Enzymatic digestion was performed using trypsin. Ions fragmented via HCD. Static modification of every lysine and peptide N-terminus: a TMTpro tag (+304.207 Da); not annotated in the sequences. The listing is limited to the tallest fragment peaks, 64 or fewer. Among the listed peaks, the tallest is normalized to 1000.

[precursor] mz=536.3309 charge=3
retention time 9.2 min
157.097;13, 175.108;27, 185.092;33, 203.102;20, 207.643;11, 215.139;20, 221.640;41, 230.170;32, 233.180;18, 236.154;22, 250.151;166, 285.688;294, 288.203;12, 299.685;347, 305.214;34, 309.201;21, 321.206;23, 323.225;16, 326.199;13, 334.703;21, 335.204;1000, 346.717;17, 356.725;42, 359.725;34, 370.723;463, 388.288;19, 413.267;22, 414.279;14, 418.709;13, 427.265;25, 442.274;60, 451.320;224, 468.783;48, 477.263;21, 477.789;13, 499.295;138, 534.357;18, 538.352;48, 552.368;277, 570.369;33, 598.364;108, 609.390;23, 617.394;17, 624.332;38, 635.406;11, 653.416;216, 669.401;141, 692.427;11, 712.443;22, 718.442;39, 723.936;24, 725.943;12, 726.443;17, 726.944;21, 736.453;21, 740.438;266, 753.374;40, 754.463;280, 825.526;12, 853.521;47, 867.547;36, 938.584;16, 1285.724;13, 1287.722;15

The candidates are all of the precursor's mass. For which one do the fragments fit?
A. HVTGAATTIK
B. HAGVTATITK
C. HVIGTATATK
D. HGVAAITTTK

(D)
Matches among the b and y ions: 3 for A, 7 for B, 4 for C and 19 for D.

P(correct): 99%
Peak labels: int GV 157.097 | int TT-CO 175.108 | int TT-H2O 185.092 | int TT 203.102 | int IT 215.139 | b1++ 221.640 | b2++ 250.151 | b3++ 299.685 | tag ion 305.214 | b4-H2O++ 326.199 | b4++ 335.204 | b5++ 370.723 | a1 414.279 | b6++ 427.265 | b1 442.274 | y1 451.320 | b7-H2O++ 468.783 | b7++ 477.789 | b2 499.295 | y2-H2O 534.357 | y2 552.368 | a3 570.369 | b3 598.364 | y3-H2O 635.406 | y3 653.416 | b4 669.401 | a5 712.443 | y4-H2O 736.453 | b5 740.438 | y4 754.463 | a6 825.526 | b6 853.521 | y5 867.547 | y6 938.584